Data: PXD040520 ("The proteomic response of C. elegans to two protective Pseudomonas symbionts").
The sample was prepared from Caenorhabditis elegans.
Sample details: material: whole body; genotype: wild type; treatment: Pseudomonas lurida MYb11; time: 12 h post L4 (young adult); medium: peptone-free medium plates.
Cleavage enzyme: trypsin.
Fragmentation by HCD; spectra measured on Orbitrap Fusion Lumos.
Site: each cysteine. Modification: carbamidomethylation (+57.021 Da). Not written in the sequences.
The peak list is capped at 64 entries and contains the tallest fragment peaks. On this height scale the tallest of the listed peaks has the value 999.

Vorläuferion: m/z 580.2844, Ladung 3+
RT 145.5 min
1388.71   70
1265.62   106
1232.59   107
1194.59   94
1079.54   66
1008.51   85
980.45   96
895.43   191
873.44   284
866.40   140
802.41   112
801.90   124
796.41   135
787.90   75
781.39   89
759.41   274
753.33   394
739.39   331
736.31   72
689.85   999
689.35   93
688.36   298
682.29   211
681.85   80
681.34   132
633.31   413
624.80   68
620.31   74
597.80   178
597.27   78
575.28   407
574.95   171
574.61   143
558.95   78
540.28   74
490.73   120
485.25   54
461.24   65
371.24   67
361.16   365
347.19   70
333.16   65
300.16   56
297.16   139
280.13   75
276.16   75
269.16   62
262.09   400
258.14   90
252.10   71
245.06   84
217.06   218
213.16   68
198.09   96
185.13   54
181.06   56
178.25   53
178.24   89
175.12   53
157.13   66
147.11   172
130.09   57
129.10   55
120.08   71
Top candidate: M(+15.99)NVLADALNAINNAEK with a sodium ion in place of a proton (+21.982 Da) (unlocalised), fairly confident
Measured neutral mass: 1737.831 Da
Labelled peaks:
| m/z | ion |
|---|---|
| 147.11 | y1 |
| 276.16 | y2 |
| 347.19 | y3 |
| 461.24 | y4 |
| 575.28 | y5 |
| 688.36 | y6 |
| 759.41 | y7 |
| 873.44 | y8 |
| 1194.59 | y11 |
| 597.80 | y11++ |
| 1265.62 | y12 |
| 633.31 | y12++ |
| 689.85 | y13++ |
| 739.39 | y14++ |
| 796.41 | y15++ |
| 262.09 | b2 |
| 361.16 | b3 |
| 682.29 | b6 |
| 753.33 | b7 |
| 866.40 | b8 |
| 980.45 | b9 |
| 129.10 | y1-H2O |
| 130.09 | y1-NH3 |
| 258.14 | y2-H2O |
| 485.25 | y9-NH3++ |
| 624.80 | y12-NH3++ |
| 681.34 | y13-NH3++ |
| 787.90 | y15-NH3++ |
| 198.09 | b2-CH4SO |
| 245.06 | b2-NH3 |
| 297.16 | b3-CH4SO |
| 736.31 | b7-NH3 |
| 802.41 | b8-CH4SO |
| 333.16 | a3 |
| 574.61 | precursor-NH3+++ |
| 157.13 | internal-LA-CO |
| 185.13 | internal-LA |
| 213.16 | internal-VL |
| 574.95 | precursor-NH3+++ iso1 |